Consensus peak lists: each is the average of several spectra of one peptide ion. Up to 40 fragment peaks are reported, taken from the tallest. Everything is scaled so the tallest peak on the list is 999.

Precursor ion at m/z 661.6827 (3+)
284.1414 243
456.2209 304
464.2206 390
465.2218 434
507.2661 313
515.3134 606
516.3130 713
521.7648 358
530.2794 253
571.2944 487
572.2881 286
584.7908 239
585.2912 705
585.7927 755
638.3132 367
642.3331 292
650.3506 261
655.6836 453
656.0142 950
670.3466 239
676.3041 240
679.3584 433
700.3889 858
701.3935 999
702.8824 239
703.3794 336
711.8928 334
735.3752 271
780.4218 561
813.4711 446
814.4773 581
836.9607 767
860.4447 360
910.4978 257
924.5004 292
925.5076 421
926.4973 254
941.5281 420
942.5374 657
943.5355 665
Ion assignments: y5 = 515.3134; y7 = 701.3935; y8 = 814.4773; y9 = 942.5374; y13++ = 711.8928; y14++ = 780.4218; y15++ = 836.9607; y16++ = 910.4978; b9++ = 585.2912; b11++ = 670.3466; y9-NH3 = 925.5076; y13-H2O++ = 702.8824; y13-NH3++ = 703.3794; b7-NH3++ = 456.2209; b15-H2O++ = 860.4447; parent-H2O+++ = 655.6836; parent-NH3+++ = 656.0142; b9++ 13C = 585.7927; y9-NH3 13C = 926.4973; y9 13C = 943.5355
Top candidate: YFLHQ(deam)HTIQLGQ(deam)PATVK [low, 50%] or YFLHQHTIQ(deam)LGQ(deam)PATVK [low, 45%]
The site of the modification is ambiguous.

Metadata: Sampled organism(s): Zea mays. Ion dissociation was performed by CID.